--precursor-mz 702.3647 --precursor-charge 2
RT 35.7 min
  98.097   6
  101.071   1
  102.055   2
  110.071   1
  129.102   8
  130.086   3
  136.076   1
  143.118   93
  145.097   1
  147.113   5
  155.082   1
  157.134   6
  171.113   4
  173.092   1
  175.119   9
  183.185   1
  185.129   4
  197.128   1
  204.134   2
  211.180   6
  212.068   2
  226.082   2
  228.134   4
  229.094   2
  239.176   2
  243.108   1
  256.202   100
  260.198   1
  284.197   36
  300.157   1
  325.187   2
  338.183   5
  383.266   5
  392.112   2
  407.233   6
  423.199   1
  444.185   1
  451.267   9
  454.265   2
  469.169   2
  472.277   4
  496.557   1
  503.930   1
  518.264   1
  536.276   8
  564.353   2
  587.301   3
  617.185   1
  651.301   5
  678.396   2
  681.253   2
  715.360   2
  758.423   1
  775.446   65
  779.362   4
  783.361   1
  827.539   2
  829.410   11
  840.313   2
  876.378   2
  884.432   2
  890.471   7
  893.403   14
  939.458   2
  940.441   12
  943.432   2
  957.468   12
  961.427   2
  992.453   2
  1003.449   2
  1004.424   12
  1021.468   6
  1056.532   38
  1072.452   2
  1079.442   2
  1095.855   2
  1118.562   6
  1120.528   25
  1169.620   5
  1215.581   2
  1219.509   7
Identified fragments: y1 (147.113), y2 (260.198), y3 (407.233), y4 (536.276), y5 (651.301), y6 (779.362), y7 (893.403), y8 (1021.468), y9 (1120.528), b1 (171.113), b2 (284.197), b3 (383.266), y1-H2O (129.102), y1-NH3 (130.086), y4-CH4SO (472.277), y4-H2O (518.264), y5-CH4SO (587.301), y6-CH4SO (715.360), y7-CH4SO (829.410), y7-NH3 (876.378), y8-CH4SO (957.468), y8-H2O (1003.449), y9-CH4SO (1056.532), y10-CH4SO (1169.620), a1 (143.118), a2 (256.202), internal VQ (228.134), internal QN (243.108), internal DEM[Oxidation] (392.112), Q immonium (101.071), E immonium (102.055)
Candidates:
#1 [Carbamidomethyl]-LLVQNQDEM[Oxidation]IK - 85%
Modifications: carbamidomethylation on the N-terminus and oxidation on M9
Molecular formula: C59H102N16O21S
Theoretical neutral mass: 1402.7126 Da
Error: +1.6 ppm
Share of listed intensity explained: 66%
Bonds covered: 10 of 10

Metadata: The specimen is from Schistosoma mansoni. Recorded for this sample: material: esophageal fragment; time: adult, 45 days after mouse infection. Peptides were produced with trypsin as the protease.